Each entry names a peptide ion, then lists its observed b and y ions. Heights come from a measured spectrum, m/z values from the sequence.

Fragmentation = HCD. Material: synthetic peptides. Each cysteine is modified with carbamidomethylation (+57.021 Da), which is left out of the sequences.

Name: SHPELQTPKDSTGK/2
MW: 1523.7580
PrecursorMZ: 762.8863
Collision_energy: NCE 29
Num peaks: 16
204.1343 10 y2
225.0982 999 b2
392.2140 80 y4
451.1936 20 b4
564.2776 60 b5
602.3144 20 y11 2+
650.8408 969 y12 2+
692.3362 70 b6
732.3887 210 y7
793.3839 70 b7
833.4363 110 y8
961.4949 60 y9
1074.5790 60 y10
1203.6216 20 y11
1300.6743 819 y12
1321.6383 20 b12

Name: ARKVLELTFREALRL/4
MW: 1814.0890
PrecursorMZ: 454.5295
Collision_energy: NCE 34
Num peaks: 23
132.1019 120 y1
228.1455 40 b2
284.7001 60 b5 2+
288.2030 20 y2
349.2214 40 b6 2+
356.2405 260 b3
379.2376 40 y6 2+
401.2871 30 y3
405.7634 20 b7 2+
452.7718 150 y7 2+
455.3089 220 b4
472.3242 70 y4
503.2956 999 y8 2+
559.8376 729 y9 2+
568.3929 30 b5
601.3668 140 y5
624.3589 769 y10 2+
672.3933 10 b11 2+
680.9010 210 y11 2+
697.4355 80 b6
707.9119 10 b12 2+
730.4352 30 y12 2+
764.4539 170 b13 2+

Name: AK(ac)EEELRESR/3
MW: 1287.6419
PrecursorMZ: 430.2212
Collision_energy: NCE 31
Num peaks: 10
175.1190 30 y1
242.1499 80 b2
262.1510 140 y2
330.6930 160 y5 2+
371.1925 10 b3
391.1936 40 y3
395.2143 60 y6 2+
459.7356 220 y7 2+
524.2569 999 y8 2+
609.3097 360 y9 2+

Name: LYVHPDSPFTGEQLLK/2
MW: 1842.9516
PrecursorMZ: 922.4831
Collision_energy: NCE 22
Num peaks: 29
147.1128 70 y1
260.1969 60 y2
277.1547 60 b2
373.2809 30 y3
376.2231 30 b3
468.2635 20 y8 2+
501.3395 50 y4
513.2820 949 b4
666.3457 40 y12 2+
672.3170 20 b12 2+
687.4036 30 y6
725.3617 120 b6
734.8752 629 y13 2+
736.3463 130 b13 2+
784.4094 280 y14 2+
792.8883 110 b14 2+
812.3937 80 b7
849.4303 80 b15 2+
865.9410 60 y15 2+
1032.5724 80 y9
1056.5149 40 b9
1119.6045 130 y10
1234.6313 50 y11
1331.6842 999 y12
1343.6266 50 b12
1468.7430 40 y13
1471.6852 30 b13
1584.7693 50 b14
1697.8534 30 b15

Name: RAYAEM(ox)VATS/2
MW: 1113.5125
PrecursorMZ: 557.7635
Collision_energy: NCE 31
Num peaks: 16
106.0499 50 y1
207.0975 480 y2
228.1455 20 b2
278.1347 40 y3
296.1479 40 b5 2+
369.6656 999 b6 2+
391.2088 70 b3
419.1998 270 b7 2+
454.7184 110 b8 2+
462.2459 140 b4
505.2422 360 b9 2+
591.2885 260 b5
738.3239 919 b6
837.3923 709 b7
908.4294 689 b8
1009.4772 30 b9